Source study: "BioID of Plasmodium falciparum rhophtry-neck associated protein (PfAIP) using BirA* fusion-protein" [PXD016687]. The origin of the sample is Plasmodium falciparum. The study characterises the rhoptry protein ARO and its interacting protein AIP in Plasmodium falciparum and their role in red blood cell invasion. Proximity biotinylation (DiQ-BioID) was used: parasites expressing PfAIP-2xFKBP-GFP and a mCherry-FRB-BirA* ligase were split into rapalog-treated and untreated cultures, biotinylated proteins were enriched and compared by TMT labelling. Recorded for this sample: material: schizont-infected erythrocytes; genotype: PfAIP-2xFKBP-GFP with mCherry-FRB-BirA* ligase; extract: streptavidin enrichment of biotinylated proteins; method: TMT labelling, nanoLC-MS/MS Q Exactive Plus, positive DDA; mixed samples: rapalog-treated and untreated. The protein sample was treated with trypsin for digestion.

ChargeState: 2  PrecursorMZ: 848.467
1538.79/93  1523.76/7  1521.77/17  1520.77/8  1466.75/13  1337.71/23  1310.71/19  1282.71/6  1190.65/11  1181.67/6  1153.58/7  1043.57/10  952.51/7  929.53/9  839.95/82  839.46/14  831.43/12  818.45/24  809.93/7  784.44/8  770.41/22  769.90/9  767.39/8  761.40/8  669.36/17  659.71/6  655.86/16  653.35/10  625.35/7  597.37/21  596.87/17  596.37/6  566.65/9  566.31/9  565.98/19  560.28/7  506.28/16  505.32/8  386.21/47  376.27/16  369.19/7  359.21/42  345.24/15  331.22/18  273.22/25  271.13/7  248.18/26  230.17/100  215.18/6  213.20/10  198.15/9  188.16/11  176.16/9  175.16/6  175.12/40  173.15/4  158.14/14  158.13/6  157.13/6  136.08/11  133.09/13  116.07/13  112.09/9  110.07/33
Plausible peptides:
  (tmt)-EFFNGK(tmt)EPNR [99%]
Modifications: a TMT 6/10/11-plex tag on the N-terminus and a TMT 6/10/11-plex tag on K6
Calculated mass: 1694.9146 Da
Cleavages seen: 7 of 9
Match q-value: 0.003
Stretches of unproven order: G5-K6, P8-N9
Interpreted peaks: tag ion 230.17, precursor-NH3^2 839.95, y3 386.21, b1 359.21, y1 175.12, y9 1337.71, b7 1310.71, a1 331.22, y9^2 669.36, b7^2 655.86, b2 506.28, precursor-H2O^2 839.46, y8 1190.65, b3 653.35, y7 1043.57, R-NH3 immonium 112.09, y6 929.53, b9^2 761.40, b4 767.39, y3-NH3 369.19, a3 625.35, b6 1181.67, a7 1282.71